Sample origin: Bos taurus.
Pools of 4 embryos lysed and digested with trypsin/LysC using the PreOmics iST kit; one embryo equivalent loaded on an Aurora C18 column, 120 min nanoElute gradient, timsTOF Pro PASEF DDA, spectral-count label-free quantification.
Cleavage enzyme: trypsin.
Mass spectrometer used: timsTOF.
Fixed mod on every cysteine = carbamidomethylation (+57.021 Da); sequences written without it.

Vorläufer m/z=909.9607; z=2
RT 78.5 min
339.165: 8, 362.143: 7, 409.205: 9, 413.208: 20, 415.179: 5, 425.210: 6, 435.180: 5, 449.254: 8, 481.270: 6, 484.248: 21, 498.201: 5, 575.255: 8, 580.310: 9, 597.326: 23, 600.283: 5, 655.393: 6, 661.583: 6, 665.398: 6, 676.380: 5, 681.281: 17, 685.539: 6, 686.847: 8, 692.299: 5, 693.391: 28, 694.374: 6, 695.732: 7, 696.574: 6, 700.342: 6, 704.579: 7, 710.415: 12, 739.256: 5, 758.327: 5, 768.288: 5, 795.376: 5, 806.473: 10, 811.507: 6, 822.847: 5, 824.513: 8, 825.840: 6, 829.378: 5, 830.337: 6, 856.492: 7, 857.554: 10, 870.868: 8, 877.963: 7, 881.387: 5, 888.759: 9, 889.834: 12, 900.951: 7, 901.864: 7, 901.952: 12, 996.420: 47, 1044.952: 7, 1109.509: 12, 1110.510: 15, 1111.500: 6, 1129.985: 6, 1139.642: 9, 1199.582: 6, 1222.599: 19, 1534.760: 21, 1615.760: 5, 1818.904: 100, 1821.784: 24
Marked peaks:
  681.281 y6
  996.420 y9
  1109.509 y10
  1222.599 y11
  1534.760 y14
  413.208 b4
  484.248 b5
  597.326 b6
  710.415 b7
  1615.760 b15
  580.310 b6-17
  693.391 b7-17
  806.473 b8-17
  877.963 precursor-64^2
  900.951 precursor-18^2
  1818.904 precursor
  1110.510 y10 iso1
Sequence: NGLQALLISDLSNM(+15.99)EGK (confidence 90%)
Molecular formula: C76H131N21O28S; Theoretical neutral mass: 1817.9193 Da; Precursor mass error: -6.9 ppm; Explained intensity: 53%; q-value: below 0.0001; Species: Bos taurus; Neutral mass: 1817.907 Da